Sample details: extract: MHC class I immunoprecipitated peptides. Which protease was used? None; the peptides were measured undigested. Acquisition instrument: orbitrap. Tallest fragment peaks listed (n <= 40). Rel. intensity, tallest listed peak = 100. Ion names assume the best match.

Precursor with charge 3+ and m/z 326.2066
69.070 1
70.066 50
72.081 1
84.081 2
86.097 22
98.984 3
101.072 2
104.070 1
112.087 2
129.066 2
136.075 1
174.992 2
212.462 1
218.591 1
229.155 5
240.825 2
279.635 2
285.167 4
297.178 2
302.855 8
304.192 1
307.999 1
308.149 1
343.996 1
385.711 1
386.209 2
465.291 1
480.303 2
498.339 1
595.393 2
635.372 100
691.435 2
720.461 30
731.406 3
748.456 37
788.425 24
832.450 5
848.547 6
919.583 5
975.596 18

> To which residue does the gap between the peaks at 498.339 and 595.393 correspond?
Subtraction gives 97.054, which matches the residue mass of proline (P) (97.053).

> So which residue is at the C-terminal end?
Residue: leucine or isoleucine (L/I).

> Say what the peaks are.
mz,ion
229.155,y2 +PL
498.339,y4 +RL
595.393,y5 +P
848.547,y7 +RP
919.583,y8 +A
129.066,b2 +GA
285.167,b3 +R
635.372,b6 +PPR
748.456,b7 +L
101.072,a2
720.461,a7
70.066,imm. P
86.097,imm. L/I
112.087,imm. R-NH3

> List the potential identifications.
GARPPRLPL
Match probability: 0.98

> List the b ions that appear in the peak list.
b2, b3, b6 and b7.